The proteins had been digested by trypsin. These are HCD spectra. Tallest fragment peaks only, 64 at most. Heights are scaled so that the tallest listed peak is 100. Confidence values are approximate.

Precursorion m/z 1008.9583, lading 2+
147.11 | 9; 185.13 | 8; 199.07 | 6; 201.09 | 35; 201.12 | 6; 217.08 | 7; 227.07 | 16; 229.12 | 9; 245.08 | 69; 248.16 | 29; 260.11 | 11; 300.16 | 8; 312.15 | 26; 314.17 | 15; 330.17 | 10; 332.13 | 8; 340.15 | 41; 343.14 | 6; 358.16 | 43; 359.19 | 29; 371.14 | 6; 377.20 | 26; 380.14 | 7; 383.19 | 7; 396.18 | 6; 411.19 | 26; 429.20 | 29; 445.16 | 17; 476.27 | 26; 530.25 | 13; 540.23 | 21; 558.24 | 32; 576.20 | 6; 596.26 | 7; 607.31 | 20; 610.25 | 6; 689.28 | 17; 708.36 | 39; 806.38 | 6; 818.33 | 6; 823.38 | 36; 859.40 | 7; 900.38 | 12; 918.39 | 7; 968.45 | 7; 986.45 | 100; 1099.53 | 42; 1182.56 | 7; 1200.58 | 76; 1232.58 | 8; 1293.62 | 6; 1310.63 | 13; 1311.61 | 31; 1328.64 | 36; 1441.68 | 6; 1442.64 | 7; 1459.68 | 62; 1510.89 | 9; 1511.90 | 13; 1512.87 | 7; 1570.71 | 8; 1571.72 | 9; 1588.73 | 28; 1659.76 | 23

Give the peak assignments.
y(1) +K (147.11); y(2) +T (248.16); y(3) +E (377.20); y(4) +V (476.27); y(5) +M (607.31); y(6) +T (708.36); y(7) +D (823.38); y(8) +Y (986.45); y(9) +I (1099.53); y(10) +T (1200.58); y(11) +Q (1328.64); y(12) +M (1459.68); y(13) +E (1588.73); y(14) +A (1659.76); b(2) +ED (245.08); b(3) +I (358.16); b(4) +A (429.20); b(5) +E (558.24); b(6) +M (689.28); b(8) +QT (918.39); y(3)-H2O (359.19); y(8)-H2O (968.45); y(10)-H2O (1182.56); y(11)-H2O (1310.63); y(11)-NH3 (1311.61); y(12)-H2O (1441.68); y(12)-NH3 (1442.64); y(13)-H2O (1570.71); b(2)-H2O (227.07); b(3)-H2O (340.15); b(4)-H2O (411.19); b(5)-H2O (540.23); b(8)-H2O (900.38); a(2) (217.08); a(3) (330.17); a(5) (530.25); internal IA (185.13); internal AE (201.09); internal DI-CO (201.12); internal DI (229.12); internal MQ (260.11); internal DIA (300.16); internal IAE (314.17); internal AEM (332.13); internal YDT (380.14); y(13)-H2O M+1 (1571.72)

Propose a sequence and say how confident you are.
EDIAEMQTIYDTMVETK (confidence 0.99)

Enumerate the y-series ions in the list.
y1, y2, y3, y4, y5, y6, y7, y8, y9, y10, y11, y12, y13 and y14.

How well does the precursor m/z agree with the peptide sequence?
The calculated m/z equals 1008.9607; accordingly, the error equals -2.3 ppm.

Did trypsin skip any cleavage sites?
It has none.

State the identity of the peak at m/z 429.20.
What appears at m/z 429.20 is b(4), namely the first 4 residues (EDIA), charge 1+.